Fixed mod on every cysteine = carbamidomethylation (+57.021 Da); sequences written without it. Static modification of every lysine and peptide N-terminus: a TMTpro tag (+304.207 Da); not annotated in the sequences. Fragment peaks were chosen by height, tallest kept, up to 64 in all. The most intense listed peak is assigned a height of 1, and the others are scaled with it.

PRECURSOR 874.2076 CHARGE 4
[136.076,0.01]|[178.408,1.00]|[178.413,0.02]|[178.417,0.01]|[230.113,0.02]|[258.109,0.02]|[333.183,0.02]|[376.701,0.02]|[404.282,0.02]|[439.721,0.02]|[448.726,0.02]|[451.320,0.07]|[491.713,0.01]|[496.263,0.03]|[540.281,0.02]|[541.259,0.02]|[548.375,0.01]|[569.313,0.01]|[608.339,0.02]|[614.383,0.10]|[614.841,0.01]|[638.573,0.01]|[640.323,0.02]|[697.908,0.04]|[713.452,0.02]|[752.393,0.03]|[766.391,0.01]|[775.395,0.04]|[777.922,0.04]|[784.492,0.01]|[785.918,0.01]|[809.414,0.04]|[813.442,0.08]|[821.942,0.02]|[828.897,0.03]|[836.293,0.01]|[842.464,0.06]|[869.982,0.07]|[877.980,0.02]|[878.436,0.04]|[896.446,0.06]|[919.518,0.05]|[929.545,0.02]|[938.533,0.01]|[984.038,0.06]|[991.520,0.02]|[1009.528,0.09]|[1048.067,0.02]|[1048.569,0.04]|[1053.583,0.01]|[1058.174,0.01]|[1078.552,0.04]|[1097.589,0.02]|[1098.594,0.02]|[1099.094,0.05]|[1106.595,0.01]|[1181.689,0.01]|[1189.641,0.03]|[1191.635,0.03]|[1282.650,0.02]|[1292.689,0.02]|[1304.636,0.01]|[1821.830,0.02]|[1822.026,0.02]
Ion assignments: none made
Best candidate: unknown

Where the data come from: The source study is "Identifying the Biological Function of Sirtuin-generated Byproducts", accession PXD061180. The sample under study is from Homo sapiens. Digestion of the proteins employed trypsin. Spectra were recorded on Orbitrap Fusion Lumos using HCD fragmentation.